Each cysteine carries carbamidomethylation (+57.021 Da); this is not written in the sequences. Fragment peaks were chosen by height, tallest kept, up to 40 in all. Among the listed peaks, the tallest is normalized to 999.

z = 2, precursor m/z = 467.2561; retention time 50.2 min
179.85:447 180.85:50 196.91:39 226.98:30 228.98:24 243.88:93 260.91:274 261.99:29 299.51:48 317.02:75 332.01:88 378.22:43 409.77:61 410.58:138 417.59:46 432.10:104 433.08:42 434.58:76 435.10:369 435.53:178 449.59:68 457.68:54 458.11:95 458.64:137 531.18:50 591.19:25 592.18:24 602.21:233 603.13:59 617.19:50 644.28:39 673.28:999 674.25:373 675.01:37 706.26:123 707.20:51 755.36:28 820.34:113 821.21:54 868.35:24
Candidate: LM[Oxidation]AGLDGIK
ID confidence: confident
Modifications: oxidation on M2; Molecular formula: C40H72N10O13S; Error: -2.6 ppm; Cleavages seen: 5 of 8; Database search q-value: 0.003; Precursor neutral mass: 932.498 Da; Cleavage: one end was not made by the enzyme; Stretches of unproven order: G4-L5, G7-K9
Peak annotations: 260.91 [b2], 317.02 [y3], 332.01 [b3], 410.58 [y8^2+], 432.10 [y4], 433.08 [y4 iso1], 458.11 [p-H2O^2+], 602.21 [y6], 603.13 [y6 iso1], 617.19 [b6], 673.28 [y7], 820.34 [y8], 821.21 [y8 iso1]

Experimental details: The origin of the sample is Rhizobium cf. leguminosarum. Conditions of this sample: material: whole cell lysate; treatment: sulfoquinovose. Peptides were generated by digestion with trypsin. Measured on LTQ Orbitrap Elite (CID). Fragment tolerance: 0.5 m/z.